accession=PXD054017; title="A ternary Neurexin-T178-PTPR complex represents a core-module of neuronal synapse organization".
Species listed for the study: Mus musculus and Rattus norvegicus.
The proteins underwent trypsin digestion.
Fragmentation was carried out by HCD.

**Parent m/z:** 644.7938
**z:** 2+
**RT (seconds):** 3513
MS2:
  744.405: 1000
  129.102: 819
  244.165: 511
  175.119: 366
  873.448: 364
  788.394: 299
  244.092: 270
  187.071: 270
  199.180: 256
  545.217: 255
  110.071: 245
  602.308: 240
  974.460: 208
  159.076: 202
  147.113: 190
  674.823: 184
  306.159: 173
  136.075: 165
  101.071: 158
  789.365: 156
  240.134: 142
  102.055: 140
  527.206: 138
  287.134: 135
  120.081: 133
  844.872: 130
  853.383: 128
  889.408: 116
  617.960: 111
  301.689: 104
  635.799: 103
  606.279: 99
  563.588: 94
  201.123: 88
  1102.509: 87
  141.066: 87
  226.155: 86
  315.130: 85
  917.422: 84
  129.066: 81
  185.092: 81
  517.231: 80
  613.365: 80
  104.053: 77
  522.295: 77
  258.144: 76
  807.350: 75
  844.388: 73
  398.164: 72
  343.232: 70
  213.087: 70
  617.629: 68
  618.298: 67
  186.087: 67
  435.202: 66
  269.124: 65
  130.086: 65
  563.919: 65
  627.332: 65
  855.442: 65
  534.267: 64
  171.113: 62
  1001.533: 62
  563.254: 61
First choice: GEGAGEWGSDVPK
Estimated confidence: high, 99%
Modifications: none; Calculated monoisotopic mass: 1287.5731 Da; Matched intensity: 38%; Backbone bonds with an ion: 9 of 12; Precursor neutral mass: 1287.573 Da
Ion assignments: y1-H2O+ at 129.10, y2+ at 244.17, y7+ at 788.39, b3+ at 244.09, b2+ at 187.07, y6+ at 602.31, y9+ at 974.46, a2+ at 159.08, y1+ at 147.11, imm. E at 102.06, a4+ at 287.13, y11+ at 1102.51, y2-H2O+ at 226.16, b4+ at 315.13, y8+ at 917.42, y3+ at 343.23, internal GAG at 186.09, y1-NH3+ at 130.09